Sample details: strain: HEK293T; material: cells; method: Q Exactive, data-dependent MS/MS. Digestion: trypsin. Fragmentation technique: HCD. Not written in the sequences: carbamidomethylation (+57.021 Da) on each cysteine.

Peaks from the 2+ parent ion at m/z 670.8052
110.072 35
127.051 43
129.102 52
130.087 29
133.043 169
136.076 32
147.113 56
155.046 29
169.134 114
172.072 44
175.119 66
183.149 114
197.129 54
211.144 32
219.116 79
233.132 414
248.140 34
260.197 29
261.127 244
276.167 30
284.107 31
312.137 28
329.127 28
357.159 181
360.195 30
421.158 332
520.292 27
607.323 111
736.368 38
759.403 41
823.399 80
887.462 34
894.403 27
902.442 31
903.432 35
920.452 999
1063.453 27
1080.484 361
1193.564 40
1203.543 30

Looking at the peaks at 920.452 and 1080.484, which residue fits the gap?
The gap equals 160.032 and corresponds to cysteine (C) with carbamidomethylation, which has a residue mass of 160.031.

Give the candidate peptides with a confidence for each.
M(ox)LCPSESMLTR 0.99

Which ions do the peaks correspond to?
immonium C(cam) 133.043, y1 175.119, b2-64 197.129, a2 233.132, b2 261.127, y2 276.167, b3-64 357.159, b3 421.158, y4 520.292, y5 607.323, y6 736.368, y7 823.399, y8-18 902.442, y8-17 903.432, y8 920.452, y9-17 1063.453, y9 1080.484, y10 1193.564